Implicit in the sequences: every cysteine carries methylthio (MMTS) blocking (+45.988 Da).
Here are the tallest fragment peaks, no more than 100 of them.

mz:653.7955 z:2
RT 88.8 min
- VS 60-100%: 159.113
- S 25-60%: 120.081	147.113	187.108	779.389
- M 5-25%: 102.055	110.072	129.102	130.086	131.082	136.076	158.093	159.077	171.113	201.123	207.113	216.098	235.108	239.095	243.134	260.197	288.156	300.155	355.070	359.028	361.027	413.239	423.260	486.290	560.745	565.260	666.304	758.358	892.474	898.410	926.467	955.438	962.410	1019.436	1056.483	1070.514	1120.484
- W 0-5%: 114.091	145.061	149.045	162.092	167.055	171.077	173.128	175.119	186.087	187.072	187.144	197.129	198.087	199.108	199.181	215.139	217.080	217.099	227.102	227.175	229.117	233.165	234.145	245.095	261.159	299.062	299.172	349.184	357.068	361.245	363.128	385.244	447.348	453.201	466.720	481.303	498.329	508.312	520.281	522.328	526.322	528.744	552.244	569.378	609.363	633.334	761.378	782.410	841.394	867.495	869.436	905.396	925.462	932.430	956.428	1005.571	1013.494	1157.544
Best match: SVTGGM[Oxidation]CSVYLK (prob. 99%)
Theoretical neutral mass: 1305.5767 Da; Protein: Transcription elongation factor SPT5 (SUPT5H, O00267); Position in protein: 1006-1017; Neutral mass: 1305.576 Da
Fragment annotation: 159.113 [a2] | 187.108 [b2] | 147.113 [y1] | 129.102 [y1-H2O] | 260.197 [y2] | 758.358 [y6] | 423.260 [y3] | 1019.436 [y9] | 1120.484 [y10] | 130.086 [y1-NH3] | 1056.483 [y10-CH4SO] | 136.076 [immonium Y] | 560.745 [y10²⁺] | 216.098 [TGG internal] | 955.438 [y9-CH4SO] | 962.410 [y8] | 288.156 [b3] | 898.410 [y8-CH4SO] | 609.363 [y5] | 522.328 [y4] | 217.099 [TGG internal 13C] | 198.087 [TGG-H2O internal] | 905.396 [y7] | 528.744 [y10-CH4SO²⁺] | 841.394 [y7-CH4SO] | 453.201 [y7²⁺]

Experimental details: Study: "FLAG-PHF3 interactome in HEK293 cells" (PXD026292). This sample is of Homo sapiens origin. The study identifies PHF3 as a reader of the phosphorylated RNA polymerase II C-terminal domain and a regulator of transcription and mRNA stability. This dataset maps the PHF3 interactome: FLAG-tagged PHF3 was transiently expressed in HEK293T cells and immunoprecipitated with anti-FLAG beads, with empty-vector immunoprecipitations as controls, across several independent experiments. Conditions of this sample: strain: HEK293T; material: cells (anti-FLAG immunoprecipitate); time: 48 h after transfection. The proteins underwent trypsin digestion. Peptides were fragmented with HCD and the spectra were recorded on Q Exactive.